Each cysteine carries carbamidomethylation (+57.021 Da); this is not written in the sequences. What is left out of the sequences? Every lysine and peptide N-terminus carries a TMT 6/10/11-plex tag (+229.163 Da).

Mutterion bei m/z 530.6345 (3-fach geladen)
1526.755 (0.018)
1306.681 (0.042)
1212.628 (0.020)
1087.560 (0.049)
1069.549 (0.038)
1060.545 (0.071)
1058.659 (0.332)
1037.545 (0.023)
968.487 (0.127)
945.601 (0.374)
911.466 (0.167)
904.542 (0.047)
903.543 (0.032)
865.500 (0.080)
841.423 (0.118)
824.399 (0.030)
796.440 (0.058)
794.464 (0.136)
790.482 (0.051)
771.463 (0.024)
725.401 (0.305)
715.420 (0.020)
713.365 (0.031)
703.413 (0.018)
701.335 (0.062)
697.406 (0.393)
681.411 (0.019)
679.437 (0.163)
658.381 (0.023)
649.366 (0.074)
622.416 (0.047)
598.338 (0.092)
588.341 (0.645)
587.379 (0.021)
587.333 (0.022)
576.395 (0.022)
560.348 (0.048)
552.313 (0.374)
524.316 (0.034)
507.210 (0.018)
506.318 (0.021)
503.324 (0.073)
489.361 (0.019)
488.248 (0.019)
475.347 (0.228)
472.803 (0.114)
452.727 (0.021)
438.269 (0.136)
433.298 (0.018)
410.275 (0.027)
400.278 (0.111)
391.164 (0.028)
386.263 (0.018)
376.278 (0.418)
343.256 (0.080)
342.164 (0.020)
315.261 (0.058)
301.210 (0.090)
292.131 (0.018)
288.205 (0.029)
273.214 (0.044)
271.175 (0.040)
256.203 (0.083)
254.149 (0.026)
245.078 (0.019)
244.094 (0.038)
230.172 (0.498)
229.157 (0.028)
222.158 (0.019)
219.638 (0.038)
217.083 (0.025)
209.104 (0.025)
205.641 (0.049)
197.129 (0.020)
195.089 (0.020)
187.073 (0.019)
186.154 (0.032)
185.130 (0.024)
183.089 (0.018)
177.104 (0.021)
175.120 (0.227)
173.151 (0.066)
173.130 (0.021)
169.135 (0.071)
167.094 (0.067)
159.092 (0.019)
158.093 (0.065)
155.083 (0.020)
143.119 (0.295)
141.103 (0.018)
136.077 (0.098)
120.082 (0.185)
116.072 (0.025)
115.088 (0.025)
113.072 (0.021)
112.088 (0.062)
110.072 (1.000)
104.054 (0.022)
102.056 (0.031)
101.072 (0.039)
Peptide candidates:
1. LGMGHADGFVK	0.99
Error: +1.0 ppm
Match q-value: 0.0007
Source protein: Dihydrolipoyl dehydrogenase (odhL, P52992)
Location: 396-406
Organism: Cupriavidus necator
Cleavage: one end was not made by the enzyme
Stretches of unproven order: M3-G4
Annotated peaks: 104.054 = immonium M, 110.072 = immonium H, 120.082 = immonium F, 167.094 = int. GH-CO, 187.073 = int. AD, 195.089 = int. GH, 209.104 = int. HA, 230.172 = intact tag, 244.094 = int. ADG, 315.261 = a1, 343.256 = b1, 376.278 = y1, 391.164 = int. ADGF, 400.278 = b2, 475.347 = y2, 503.324 = a3, 560.348 = a4, 588.341 = b4, 622.416 = y3, 679.437 = y4, 697.406 = a5, 725.401 = b5, 794.464 = y5, 796.440 = b6, 865.500 = y6, 911.466 = b7, 968.487 = b8

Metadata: The sample was sourced from Cupriavidus necator H16. Proteins were proteolysed with trypsin. For these measurements the instrument was Q Exactive. Peaks come from MaxQuant's processed lists, in which most multiply charged fragments are given as 1+.